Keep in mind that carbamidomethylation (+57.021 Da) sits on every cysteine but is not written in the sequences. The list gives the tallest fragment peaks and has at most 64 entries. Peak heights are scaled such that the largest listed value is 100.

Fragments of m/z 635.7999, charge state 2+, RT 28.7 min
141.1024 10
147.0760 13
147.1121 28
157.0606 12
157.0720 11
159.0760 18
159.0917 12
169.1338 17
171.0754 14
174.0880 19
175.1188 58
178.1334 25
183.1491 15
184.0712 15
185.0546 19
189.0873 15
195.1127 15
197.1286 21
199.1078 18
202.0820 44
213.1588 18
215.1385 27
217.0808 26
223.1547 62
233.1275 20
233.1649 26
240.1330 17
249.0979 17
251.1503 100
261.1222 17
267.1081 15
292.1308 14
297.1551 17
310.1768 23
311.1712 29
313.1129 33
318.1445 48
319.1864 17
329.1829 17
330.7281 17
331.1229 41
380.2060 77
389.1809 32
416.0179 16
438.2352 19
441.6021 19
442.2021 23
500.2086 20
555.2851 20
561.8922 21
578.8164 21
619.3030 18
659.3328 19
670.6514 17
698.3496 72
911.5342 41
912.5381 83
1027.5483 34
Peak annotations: y(1) 147.1121; y(2) 310.1768; y(4) 438.2352; y(6) 698.3496; b(2) 202.0820; b(3) 331.1229; b(2)-H2O 184.0712; b(2)-NH3 185.0546; b(3)-H2O 313.1129; a(2) 174.0880; YGA internal 292.1308; PYG internal 318.1445; PYGA internal 389.1809
ID: NSELEPYGAYK, 0.99
PTMs: none
Chemical formula: C57H83N13O20
Theoretical neutral mass: 1269.5877 Da
Error: -2.0 ppm
Intensity explained: 26%
Bond coverage: 6 of 10
From protein: C-1-tetrahydrofolate synthase, cytoplasmic (MMYC01_207538, A0A175VYW0)
Residues: 337-347
Observed mass: 1269.585 Da
Stretches of unproven order: N1-S2, L4-E5, P6-Y7, G8-A9

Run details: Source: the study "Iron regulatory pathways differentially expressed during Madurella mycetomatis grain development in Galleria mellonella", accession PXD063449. Organism(s): Madurella mycetomatis. Conditions of this sample: strain: MM55; material: mycelia; treatment: iron limitation; time: 7 days; medium: iron-deplete yeast nitrogen base with glucose and glutamine, pH 6.5; extract: SDS lysate, FASP tryptic digest. The sample was digested using trypsin. Recorded with HCD fragmentation (instrument: Q Exactive).